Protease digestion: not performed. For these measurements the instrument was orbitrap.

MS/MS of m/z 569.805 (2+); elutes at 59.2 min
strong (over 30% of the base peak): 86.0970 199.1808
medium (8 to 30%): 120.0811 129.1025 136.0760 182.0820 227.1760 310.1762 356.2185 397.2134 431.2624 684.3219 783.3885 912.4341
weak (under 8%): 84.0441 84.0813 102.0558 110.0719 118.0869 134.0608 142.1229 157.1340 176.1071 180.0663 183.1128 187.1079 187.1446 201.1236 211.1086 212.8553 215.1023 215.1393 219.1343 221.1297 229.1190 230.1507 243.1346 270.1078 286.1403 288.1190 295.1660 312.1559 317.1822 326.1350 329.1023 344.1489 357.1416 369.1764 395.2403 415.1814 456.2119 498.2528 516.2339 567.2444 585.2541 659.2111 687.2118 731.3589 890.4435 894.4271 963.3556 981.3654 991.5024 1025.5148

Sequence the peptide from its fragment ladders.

From precursor m/z 569.805 and charge 2+, the neutral mass comes to 1137.595 Da.

y ions read from the C-terminal end; the starting point is water plus a proton (19.018):
y1 182.0820: +163.0642 = Y
y2 310.1762: +128.0942 = K
y3 397.2134: +87.0372 = S
y4 498.2528: +101.0394 = T
y 684.3219: +186.0691 = possibly W, or A + D, or E + G
y 783.3885: +99.0666 = V
y 912.4341: +129.0456 = E
y 1025.5148: +113.0807 = L/I
Final y -> MH+: 113.09 = L/I

b series, N-terminal residue first, counted from a proton (1.007):
b2 227.1760: +226.1687 = a mass that would fit L/I + L/I
b3 356.2185: +129.0425 = E

Together the steps give LLEV[186.0691]TSKY, with each open stretch written as its mass. Any L could be I.

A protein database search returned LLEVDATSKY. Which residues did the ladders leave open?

186.0691: DA, 186.064 by calculation
Whole peptide: calculated 1137.592 Da, measured 1137.595.

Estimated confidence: 99%
Fragment matches: E-H2O immonium (84.04), K-NH3 immonium (84.08), L/I immonium (86.10), E immonium (102.06), Y immonium (136.08), y1 (182.08), int. VD-CO (187.11), a2 (199.18), int. EV-CO (201.12), int. EV-H2O (211.11), int. VD (215.10), int. LE-CO (215.14), b2 (227.18), int. EV (229.12), int. LE (243.13), int. DAT-H2O (270.11), int. VDA (286.14), int. DAT (288.12), y2 (310.18), int. TSK (317.18), int. EVD-H2O (326.14), int. EVD (344.15), b3 (356.22), y3 (397.21), int. EVDA (415.18), y4 (498.25), y6 (684.32), y7 (783.39), y8-H2O (894.43), y8 (912.43), y9 (1025.51)